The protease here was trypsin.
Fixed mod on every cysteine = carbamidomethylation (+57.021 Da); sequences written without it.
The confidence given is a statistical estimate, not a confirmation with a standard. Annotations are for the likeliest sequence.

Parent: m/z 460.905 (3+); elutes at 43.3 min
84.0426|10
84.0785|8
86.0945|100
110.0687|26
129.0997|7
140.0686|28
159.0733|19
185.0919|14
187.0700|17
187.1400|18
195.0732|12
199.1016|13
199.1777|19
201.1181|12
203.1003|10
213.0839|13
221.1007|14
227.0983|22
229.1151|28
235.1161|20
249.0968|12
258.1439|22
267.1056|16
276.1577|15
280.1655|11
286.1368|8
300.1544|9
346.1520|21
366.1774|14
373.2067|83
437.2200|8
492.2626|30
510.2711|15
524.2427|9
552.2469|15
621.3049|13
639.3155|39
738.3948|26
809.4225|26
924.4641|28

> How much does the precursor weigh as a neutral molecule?
1379.693 Da, the result of (m/z minus 1.00728) times 3.

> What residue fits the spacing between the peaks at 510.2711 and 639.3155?
Taking the difference yields 129.0444, in agreement with glutamate (E), residue mass 129.0426.

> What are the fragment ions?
{"276.1577": "y2 +EK", "510.2711": "y4 +HP", "639.3155": "y5 +E", "809.4225": "y7 +AV", "258.1439": "y2-H2O", "492.2626": "y4-H2O", "621.3049": "y5-H2O", "187.0700": "internal DA", "300.1544": "internal LDA", "366.1774": "internal VEH", "437.2200": "internal AVEH", "84.0426": "E-H2O immonium"}

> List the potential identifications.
{"ETLLDAVEHPEK": "almost certain"}

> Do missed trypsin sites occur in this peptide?
None present.

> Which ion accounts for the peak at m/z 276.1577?
The ion observed at m/z 276.1577 is y2. It represents the last 2 residues (EK), charge 1+.